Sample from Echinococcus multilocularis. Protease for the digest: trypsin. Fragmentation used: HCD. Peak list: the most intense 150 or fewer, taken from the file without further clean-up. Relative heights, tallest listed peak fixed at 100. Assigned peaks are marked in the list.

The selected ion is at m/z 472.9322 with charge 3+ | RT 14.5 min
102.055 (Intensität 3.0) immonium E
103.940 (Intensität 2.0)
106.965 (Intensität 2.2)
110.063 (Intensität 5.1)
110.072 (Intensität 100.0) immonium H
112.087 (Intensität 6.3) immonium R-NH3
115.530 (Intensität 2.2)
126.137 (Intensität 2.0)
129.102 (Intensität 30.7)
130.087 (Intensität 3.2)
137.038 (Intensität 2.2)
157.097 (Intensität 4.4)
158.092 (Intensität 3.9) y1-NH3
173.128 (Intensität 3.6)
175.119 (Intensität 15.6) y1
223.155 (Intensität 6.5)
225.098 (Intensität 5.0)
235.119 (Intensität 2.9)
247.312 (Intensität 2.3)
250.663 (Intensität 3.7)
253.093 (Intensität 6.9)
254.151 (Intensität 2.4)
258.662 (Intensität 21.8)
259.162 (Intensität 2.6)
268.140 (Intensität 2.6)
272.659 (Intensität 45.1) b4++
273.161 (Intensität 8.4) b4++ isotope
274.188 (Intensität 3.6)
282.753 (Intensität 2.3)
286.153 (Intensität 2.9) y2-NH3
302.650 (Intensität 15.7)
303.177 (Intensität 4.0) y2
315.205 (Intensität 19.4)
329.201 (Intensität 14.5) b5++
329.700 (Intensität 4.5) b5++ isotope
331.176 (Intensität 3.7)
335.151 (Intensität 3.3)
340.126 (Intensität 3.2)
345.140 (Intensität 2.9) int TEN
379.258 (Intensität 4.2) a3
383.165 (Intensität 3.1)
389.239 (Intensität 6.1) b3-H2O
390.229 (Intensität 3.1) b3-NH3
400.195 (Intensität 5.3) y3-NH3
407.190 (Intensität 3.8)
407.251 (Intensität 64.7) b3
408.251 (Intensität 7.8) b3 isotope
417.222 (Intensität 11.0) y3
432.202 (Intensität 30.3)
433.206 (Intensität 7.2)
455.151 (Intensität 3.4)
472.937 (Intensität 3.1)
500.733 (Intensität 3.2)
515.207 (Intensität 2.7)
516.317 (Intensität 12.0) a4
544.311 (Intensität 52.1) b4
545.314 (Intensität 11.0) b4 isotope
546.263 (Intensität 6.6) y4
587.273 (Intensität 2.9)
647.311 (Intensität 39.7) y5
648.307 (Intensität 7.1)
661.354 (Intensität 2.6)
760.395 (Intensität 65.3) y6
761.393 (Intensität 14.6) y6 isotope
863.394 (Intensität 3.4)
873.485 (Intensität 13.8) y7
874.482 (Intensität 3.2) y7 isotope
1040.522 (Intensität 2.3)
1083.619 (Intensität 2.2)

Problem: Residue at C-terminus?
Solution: R = arginine.

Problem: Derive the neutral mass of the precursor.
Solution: A neutral mass of 1415.775 Da follows from (m/z − 1.00728) × 3.

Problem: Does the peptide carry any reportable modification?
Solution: No, there is none to report.

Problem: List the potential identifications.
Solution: RLHHILTENQR
Estimated probability: 99%

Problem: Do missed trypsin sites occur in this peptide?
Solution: Number missed: 1, directly after R1.